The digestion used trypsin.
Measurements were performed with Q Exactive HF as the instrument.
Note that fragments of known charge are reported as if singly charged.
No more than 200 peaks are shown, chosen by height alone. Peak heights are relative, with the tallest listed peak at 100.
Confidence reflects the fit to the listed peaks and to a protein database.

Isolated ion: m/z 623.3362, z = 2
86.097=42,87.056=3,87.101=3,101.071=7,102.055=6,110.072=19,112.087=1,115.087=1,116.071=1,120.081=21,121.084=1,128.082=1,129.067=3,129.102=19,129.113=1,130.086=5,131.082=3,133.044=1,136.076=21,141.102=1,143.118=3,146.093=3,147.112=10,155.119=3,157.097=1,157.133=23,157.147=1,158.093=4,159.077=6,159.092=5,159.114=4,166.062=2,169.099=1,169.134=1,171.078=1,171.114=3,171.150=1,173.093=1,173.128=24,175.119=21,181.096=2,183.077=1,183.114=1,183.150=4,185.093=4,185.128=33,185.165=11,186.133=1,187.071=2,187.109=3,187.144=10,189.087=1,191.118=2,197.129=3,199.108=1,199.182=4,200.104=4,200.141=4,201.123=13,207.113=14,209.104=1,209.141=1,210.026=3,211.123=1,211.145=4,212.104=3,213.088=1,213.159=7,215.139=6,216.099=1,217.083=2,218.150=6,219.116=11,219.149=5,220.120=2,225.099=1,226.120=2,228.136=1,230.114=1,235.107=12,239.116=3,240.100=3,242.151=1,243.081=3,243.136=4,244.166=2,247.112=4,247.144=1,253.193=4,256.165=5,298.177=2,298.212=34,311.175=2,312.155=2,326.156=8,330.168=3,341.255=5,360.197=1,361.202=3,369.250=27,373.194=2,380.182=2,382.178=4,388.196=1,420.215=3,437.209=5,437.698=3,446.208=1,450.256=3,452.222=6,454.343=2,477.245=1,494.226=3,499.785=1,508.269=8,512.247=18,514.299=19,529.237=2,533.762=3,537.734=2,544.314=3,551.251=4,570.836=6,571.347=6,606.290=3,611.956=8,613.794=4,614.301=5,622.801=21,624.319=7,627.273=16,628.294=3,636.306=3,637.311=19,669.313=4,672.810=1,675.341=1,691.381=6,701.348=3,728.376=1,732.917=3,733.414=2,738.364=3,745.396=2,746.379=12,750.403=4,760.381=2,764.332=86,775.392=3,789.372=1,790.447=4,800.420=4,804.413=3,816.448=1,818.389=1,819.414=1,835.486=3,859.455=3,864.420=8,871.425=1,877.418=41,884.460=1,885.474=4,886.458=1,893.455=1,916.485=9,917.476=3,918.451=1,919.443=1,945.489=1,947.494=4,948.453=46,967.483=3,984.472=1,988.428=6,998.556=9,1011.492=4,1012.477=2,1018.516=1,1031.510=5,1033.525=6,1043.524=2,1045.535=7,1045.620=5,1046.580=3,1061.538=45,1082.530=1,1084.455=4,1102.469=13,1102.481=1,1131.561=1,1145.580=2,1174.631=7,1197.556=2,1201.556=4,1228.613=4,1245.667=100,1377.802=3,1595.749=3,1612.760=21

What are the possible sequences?
ALLAIHDYSSR (confidence 0.90)

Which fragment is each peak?
1245.667 → precursor
764.332 → y6
948.453 → y8
1061.538 → y9
86.097 → immonium L/I
877.418 → y7
298.212 → b3
185.128 → b2
369.250 → b4
157.133 → a2
136.076 → immonium Y
175.119 → y1
110.072 → immonium H
512.247 → y4
627.273 → y5
1174.631 → y10
341.255 → a4
158.093 → y1-NH3
87.101 → immonium L/I isotope
529.237 → internal IHDY
1043.524 → y9-H2O
112.087 → immonium R-NH3
186.133 → b2 isotope
129.113 → immonium R

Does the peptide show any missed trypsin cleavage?
No site was missed.

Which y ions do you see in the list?
y1, y4, y5, y6, y7, y8, y9 and y10.